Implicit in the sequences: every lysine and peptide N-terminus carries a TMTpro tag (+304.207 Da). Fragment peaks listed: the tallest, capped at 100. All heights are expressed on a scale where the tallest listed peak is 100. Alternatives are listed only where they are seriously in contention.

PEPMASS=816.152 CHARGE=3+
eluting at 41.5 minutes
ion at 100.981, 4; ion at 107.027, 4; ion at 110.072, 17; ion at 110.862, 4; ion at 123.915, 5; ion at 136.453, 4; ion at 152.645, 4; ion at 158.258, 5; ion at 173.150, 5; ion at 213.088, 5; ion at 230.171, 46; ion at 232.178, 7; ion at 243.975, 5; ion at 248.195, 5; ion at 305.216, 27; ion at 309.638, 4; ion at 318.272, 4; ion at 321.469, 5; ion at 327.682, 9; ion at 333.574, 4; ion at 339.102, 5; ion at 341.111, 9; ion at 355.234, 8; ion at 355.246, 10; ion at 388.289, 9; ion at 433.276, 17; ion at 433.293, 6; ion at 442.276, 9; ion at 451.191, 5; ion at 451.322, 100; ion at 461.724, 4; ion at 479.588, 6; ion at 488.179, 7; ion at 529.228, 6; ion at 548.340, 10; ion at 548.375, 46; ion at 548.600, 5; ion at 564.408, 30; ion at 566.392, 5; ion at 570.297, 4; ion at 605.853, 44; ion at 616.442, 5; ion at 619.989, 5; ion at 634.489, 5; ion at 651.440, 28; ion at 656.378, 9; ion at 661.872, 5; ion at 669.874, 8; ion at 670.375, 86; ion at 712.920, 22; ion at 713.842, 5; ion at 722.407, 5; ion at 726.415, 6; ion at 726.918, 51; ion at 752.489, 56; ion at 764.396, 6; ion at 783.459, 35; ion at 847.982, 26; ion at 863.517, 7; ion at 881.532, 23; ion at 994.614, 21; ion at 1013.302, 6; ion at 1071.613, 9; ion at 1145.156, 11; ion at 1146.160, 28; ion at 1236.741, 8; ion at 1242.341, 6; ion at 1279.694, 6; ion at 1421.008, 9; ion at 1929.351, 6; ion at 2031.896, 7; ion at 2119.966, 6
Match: QKTEDELLETSLK - near certain, 99%
Monoisotopic mass: 2445.4148 Da
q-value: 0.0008
From protein: Carboxylesterase 1D (Ces1d, Q8VCT4)
Species: Mus musculus
Observed mass: 2445.434 Da
Labelled peaks: 305.216 intact tag, 433.276 b1, 433.293 b2²⁺, 451.322 y1, 548.340 b4²⁺, 564.408 y2, 605.853 b5²⁺, 651.440 y3, 670.375 b6²⁺, 726.918 b7²⁺, 752.489 y4, 783.459 b8²⁺, 847.982 b9²⁺, 863.517 y5-H2O, 881.532 y5, 994.614 y6, 1236.741 y8

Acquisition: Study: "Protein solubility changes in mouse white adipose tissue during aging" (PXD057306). Taxonomy: Mus musculus. The study examines how protein solubility (the insoluble proteome) changes in mouse white adipose tissue with aging. Soluble and insoluble tissue fractions were labeled with 18-plex TMT, pooled into one mix, and analyzed as a series of basic pH reverse phase fractions. Sample details: run type: fraction series; material: white adipose tissue; fraction: basic pH reverse phase fraction 26. For digestion, trypsin was used. Data were collected with HCD fragmentation on Q Exactive HF.